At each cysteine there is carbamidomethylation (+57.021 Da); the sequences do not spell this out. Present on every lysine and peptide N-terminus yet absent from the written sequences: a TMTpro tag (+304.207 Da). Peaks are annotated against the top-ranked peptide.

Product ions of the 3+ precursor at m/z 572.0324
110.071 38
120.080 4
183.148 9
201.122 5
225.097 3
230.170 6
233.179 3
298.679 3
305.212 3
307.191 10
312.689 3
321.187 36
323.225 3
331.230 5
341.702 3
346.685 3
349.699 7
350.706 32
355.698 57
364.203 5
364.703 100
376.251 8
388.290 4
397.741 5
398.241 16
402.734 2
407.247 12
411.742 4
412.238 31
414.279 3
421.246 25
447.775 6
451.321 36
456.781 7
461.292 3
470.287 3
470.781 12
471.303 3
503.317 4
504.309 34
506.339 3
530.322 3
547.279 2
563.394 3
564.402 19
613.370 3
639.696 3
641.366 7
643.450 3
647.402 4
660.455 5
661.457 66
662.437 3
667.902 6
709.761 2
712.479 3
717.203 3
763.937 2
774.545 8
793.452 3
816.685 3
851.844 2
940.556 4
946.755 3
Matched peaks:
110.071,imm H
201.122,int. SI
225.097,int. HS
305.212,cleaved tag
321.187,b3^2
331.230,y3^2
355.698,b4-H2O^2
364.703,b4^2
376.251,b1
412.238,b5-H2O^2
421.246,b5^2
451.321,y1
470.781,b6^2
504.309,b2
564.402,y2
613.370,a3
641.366,b3
643.450,y3-H2O
661.457,y3
774.545,y4
940.556,b6
Call: AQHSIVLPLK 99%
Modified residues: only the fixed ones; Theoretical neutral mass: 1713.0798 Da; Cleavages seen: 9 of 9; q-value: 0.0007; Source protein: Protein transport protein Sec31A (SEC31A, O94979); Protein's organism: Homo sapiens; Measured neutral mass: 1713.075 Da; Stretches of unproven order: none

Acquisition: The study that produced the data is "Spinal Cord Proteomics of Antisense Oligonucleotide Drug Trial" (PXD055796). The sample comes from Homo sapiens. Experimental condition: run type: fraction series; material: spinal cord tissue; extract: high-pH reversed-phase peptide fraction; fraction: 28. Proteins were cut into peptides with trypsin. Which instrument and fragmentation? Orbitrap Astral and HCD.